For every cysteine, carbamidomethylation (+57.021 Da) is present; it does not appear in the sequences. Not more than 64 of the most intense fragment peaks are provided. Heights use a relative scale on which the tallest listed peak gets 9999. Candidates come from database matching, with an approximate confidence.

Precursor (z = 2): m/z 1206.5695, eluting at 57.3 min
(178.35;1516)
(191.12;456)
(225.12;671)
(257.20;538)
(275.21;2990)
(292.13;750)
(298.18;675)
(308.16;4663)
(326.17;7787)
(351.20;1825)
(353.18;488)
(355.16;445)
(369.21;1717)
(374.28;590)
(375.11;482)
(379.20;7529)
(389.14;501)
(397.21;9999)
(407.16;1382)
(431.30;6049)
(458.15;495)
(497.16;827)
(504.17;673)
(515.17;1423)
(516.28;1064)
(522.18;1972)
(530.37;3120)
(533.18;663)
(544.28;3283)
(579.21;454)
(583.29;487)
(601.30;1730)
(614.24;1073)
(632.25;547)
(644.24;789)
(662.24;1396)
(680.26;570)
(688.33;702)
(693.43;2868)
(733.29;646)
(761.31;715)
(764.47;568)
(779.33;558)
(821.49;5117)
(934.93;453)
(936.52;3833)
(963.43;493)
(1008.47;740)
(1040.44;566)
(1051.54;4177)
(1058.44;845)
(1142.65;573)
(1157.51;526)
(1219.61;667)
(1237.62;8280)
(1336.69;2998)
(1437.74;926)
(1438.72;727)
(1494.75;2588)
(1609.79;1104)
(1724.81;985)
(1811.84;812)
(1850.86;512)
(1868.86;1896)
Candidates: {"[Gln->pyro-Glu]-QLTAFGSDDGTVWDDGAYVGVKK": "very strong, 99%"}
Modified residues: cyclisation to pyroglutamate on the N-terminus; Formula: C108H158N26O37; Calculated mass: 2411.1281 Da; Matched intensity: 82%; Bonds covered: 20 of 22; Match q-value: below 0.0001; Source protein: PYK10-binding protein 1 (PBP1, O04314); Protein positions: 154-176; Protein's organism: Arabidopsis thaliana; Order taken from the database: Q1-L2
Annotation:
mz,ion
225.12,b2
257.20,y2-H2O
275.21,y2
292.13,int(FGS)
298.18,a3
308.16,b3-H2O
326.17,b3
369.21,a4
374.28,y3
375.11,int(GSDD)
379.20,b4-H2O
397.21,b4
407.16,int(FGSD)
431.30,y4
516.28,a5
530.37,y5
544.28,b5
583.29,b6-H2O
601.30,b6
688.33,b7
693.43,y6
764.47,y7
821.49,y8
934.93,y18++
936.52,y9
1008.47,y19++
1051.54,y10
1058.44,b11-H2O
1157.51,b12-H2O
1219.61,y11-H2O
1237.62,y11
1336.69,y12
1437.74,y13
1494.75,y14
1609.79,y15
1724.81,y16
1811.84,y17
1850.86,y18-H2O
1868.86,y18

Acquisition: The sample under study is from Arabidopsis thaliana. Protease for the digest: trypsin. MS/MS on Orbitrap Fusion Lumos, fragmentation by HCD.